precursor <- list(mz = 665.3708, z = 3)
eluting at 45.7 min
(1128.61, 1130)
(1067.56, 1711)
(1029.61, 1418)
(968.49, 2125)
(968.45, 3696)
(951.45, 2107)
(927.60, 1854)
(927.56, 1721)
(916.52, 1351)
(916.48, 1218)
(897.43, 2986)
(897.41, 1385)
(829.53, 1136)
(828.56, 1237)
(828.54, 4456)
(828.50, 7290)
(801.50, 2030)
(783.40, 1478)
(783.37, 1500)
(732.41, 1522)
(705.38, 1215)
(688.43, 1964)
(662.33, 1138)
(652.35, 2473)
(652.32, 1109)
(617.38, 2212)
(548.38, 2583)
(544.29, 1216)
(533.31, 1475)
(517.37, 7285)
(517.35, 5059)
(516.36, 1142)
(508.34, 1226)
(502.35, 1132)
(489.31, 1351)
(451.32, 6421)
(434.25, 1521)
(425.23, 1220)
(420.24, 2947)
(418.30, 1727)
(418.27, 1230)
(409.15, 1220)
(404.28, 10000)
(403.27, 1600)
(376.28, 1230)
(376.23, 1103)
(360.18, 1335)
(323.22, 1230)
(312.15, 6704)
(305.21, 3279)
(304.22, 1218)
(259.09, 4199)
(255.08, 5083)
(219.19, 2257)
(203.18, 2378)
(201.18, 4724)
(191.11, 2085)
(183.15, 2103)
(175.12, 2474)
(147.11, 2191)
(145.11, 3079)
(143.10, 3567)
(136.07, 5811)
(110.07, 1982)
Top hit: [iTRAQ8plex]-VLPVDVVANMYQVSR - firm, 99%
Modified residues: an iTRAQ 8-plex tag on the N-terminus | Elemental formula: C82[13C]7H148N23[15N]O25S | Precursor mass error: -3.4 ppm | Bond coverage: 8 of 14 | Precursor neutral mass: 1993.091 Da | Order not fixed by the main ion series: P3-D5, N9-M10, Y11-S14
Interpreted peaks: imm. Y 136.07 | y1 175.12 | a1 376.28 | b1 404.28 | NMY internal 409.15 | b2 517.37 | y5 652.35 | b5 828.50 | y7 897.43 | b6 927.60 | y8-NH3 951.45 | y8 968.45

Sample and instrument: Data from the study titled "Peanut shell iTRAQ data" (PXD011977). Sampled organism(s): Arachis hypogaea. Conditions of this sample: run type: fraction series; material: shell; extract: high-pH reversed-phase peptide fraction; itraq channels: mixed treatment conditions. Enzyme: trypsin. The instrument used was TripleTOF 5600.